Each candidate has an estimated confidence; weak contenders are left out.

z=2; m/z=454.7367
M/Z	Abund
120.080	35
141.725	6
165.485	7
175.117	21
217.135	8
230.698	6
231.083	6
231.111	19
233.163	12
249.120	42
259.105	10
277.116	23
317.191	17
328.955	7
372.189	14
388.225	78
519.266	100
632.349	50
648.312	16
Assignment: EFIMAAAR
Assignment confidence: almost certain
Calculated monoisotopic mass: 907.4586 Da
Precursor mass error: +0.3 ppm
Intensity explained: 82%
Precursor neutral mass: 907.459 Da
Order not shown by the fragments: E1-F2
Ion assignments: 175.117 is y1, 317.191 is y3, 388.225 is y4, 519.266 is y5, 632.349 is y6, 277.116 is b2, 259.105 is b2-H2O, 372.189 is b3-H2O, 249.120 is a2, 120.080 is imm(F)

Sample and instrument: Peptides were generated by digestion with trypsin. Acquisition details: instrument Orbitrap Exploris 480, fragmentation HCD.